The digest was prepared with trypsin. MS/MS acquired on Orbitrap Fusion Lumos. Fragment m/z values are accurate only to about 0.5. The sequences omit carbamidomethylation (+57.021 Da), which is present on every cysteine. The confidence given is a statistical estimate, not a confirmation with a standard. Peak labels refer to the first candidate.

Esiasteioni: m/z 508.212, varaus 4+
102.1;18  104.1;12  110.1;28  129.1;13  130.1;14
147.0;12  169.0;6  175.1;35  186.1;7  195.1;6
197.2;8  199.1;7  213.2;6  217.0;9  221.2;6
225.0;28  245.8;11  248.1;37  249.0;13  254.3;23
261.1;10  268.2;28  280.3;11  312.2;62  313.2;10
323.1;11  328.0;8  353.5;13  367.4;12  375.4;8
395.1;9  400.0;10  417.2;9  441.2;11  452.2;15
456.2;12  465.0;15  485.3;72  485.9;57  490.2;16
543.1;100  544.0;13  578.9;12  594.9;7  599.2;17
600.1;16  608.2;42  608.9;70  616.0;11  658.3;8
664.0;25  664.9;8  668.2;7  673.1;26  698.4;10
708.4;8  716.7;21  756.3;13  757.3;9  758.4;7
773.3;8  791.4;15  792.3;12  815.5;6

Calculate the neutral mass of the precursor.
2028.819 Da, obtained as 4 × (m/z − 1.00728).

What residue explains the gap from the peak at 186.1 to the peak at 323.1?
The peaks are 137.0 apart, matching histidine (H) with residue mass 137.1.

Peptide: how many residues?
Peptide length = 16 residues.

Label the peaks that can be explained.
175.1  y1
312.2  y2
441.2  y3
221.2  y3^2
756.3  y5
485.3  y7^2
543.1  y8^2
608.2  y9^2
673.1  y10^2
186.1  b2
323.1  b3
452.2  b4
599.2  b5
169.0  b2-17
668.2  b6-18
658.3  a6 or y15^3
104.1  immonium M
110.1  immonium H

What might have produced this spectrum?
GQHEM[+15.9949]SEMDGRWEEHR (high, 99%)